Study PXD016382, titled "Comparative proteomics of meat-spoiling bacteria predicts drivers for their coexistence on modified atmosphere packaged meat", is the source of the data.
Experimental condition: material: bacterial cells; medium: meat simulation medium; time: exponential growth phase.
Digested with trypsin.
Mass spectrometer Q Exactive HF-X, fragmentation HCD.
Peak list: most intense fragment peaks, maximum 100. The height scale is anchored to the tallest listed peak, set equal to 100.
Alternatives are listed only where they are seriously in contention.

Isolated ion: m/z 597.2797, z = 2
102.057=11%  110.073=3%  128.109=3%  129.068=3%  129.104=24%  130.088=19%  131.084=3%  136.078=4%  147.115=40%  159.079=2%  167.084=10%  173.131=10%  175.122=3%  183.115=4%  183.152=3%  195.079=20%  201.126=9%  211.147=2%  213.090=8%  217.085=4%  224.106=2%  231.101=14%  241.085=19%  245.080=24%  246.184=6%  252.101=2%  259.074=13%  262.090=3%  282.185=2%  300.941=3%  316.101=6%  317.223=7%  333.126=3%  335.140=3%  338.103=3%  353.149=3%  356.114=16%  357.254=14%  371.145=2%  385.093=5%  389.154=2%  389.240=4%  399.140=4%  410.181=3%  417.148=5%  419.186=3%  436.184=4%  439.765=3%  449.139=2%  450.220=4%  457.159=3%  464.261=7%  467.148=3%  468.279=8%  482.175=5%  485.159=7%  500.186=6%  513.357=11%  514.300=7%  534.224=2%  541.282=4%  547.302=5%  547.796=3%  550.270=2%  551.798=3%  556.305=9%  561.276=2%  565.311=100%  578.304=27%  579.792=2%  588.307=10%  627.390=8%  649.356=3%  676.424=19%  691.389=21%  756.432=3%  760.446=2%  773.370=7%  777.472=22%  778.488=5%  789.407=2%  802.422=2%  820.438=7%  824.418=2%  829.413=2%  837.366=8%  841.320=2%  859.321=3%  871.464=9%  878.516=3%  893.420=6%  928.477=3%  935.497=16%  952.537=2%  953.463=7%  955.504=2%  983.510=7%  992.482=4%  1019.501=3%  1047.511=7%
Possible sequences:
- EEDELNM(+15.99)AVK (99%)
Mods: oxidation on M7
Elemental formula: C48H80N12O21S
Monoisotopic mass: 1192.5282 Da
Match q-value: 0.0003
Protein: Aldo/keto reductase (RAK27_15560, A0AAW9K955)
Protein positions: 29-38
Species: Carnobacterium maltaromaticum
Observed mass: 1192.545 Da
Order not shown by the fragments: E1-D3
Ions assigned: y1 = 147.12 | y2 = 246.18 | y3 = 317.22 | y4 = 464.26 | y5 = 578.30 | y6 = 691.39 | y7 = 820.44 | y1-H2O = 129.10 | y1-NH3 = 130.09 | y5-NH3 = 561.28 | y6-CH4SO = 627.39 | y7-CH4SO = 756.43 | y7-H2O = 802.42 | y8-CH4SO = 871.46 | b2-H2O = 241.09 | b3-H2O = 356.11 | b4-H2O = 485.16 | b7-H2O = 859.32 | a1 = 102.06 | a2 = 231.10 | NM(+15.99)A internal = 333.13